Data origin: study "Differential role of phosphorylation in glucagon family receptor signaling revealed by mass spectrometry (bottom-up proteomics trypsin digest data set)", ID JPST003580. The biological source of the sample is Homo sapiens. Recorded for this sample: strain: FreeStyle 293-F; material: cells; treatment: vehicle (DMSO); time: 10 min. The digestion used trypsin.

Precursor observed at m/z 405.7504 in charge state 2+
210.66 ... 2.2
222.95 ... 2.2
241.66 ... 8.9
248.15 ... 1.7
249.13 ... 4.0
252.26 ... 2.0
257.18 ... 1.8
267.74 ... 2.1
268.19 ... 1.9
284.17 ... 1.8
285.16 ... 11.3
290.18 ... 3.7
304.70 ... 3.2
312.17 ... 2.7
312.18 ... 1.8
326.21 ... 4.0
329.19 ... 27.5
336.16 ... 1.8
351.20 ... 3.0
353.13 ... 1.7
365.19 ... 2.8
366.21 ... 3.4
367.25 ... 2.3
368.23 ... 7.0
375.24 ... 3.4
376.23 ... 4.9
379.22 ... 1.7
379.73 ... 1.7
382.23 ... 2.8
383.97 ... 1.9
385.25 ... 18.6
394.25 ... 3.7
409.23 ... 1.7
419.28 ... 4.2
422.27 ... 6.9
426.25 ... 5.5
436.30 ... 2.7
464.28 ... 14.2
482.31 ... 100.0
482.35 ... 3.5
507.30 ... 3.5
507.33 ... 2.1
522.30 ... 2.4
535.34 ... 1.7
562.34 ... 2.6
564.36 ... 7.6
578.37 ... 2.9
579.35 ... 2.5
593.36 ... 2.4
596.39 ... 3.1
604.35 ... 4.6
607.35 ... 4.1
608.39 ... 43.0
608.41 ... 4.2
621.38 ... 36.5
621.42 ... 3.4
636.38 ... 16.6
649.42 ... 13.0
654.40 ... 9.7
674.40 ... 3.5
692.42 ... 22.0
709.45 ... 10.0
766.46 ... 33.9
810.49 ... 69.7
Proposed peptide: TARPPLR (probable, 85%)
Modified residues: none
Formula: C35H63N13O9
Calculated mass: 809.4872 Da
Matched intensity: 63%
Neutral mass: 809.486 Da
Residues the ladder does not order: A2-R3, P5-L6
Peak annotations:
m/z 241.66: y4^2
m/z 312.17: b3-NH3
m/z 329.19: b3
m/z 368.23: y3-NH3
m/z 385.25: y3
m/z 426.25: b4
m/z 482.31: y4
m/z 608.39: a6
m/z 621.38: y5-NH3
m/z 636.38: b6
m/z 692.42: y6-NH3
m/z 709.45: y6
m/z 810.49: parent